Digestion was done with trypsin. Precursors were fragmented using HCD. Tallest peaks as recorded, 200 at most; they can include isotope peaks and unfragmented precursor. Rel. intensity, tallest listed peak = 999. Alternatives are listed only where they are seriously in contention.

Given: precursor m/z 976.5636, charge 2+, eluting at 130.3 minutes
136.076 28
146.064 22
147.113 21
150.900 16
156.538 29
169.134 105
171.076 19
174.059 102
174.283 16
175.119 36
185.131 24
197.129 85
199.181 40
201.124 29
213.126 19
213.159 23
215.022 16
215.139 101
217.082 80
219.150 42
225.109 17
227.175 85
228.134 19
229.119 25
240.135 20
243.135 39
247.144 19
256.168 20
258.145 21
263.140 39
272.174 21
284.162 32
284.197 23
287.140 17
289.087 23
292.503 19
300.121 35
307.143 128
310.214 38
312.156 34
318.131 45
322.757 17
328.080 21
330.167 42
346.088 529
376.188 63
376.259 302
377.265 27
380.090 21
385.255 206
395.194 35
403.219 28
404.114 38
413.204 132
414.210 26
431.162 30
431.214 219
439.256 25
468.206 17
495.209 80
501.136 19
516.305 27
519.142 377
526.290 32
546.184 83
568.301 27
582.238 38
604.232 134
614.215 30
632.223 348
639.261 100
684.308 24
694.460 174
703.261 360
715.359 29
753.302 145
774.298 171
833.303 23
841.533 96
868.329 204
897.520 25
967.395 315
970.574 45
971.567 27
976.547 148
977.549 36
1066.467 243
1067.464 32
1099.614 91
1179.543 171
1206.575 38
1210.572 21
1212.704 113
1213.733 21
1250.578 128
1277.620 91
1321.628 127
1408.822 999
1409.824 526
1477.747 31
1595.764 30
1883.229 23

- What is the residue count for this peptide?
  Number of residues: 17.

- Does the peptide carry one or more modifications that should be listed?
  No reportable modification.

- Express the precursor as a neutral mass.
  Evaluating 2 × (m/z − 1.00728) gives 1951.113 Da.

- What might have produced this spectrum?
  {"LTSEIPVLEEFPLVPIR": 0.99}

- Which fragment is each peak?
  175.12,y1
197.13,b2-H2O
215.14,b2
284.16,b3-H2O
300.12,internal TSE-H2O
310.21,internal IPV
312.16,internal SEI-H2O
318.13,internal TSE
330.17,internal SEI
385.26,y3
403.22,a4
413.20,b4-H2O
414.21,b4-H2O iso1
431.21,b4
439.26,internal EIPV
526.29,b5-H2O
568.30,internal PVLEE
694.46,y6
841.53,y7
970.57,y8
1099.61,y9
1212.70,y10
1408.82,y12
1409.82,y12 iso1

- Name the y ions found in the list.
  y1, y3, y6, y7, y8, y9, y10 and y12.

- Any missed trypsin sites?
  No missed sites.

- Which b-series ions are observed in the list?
  b2 and b4.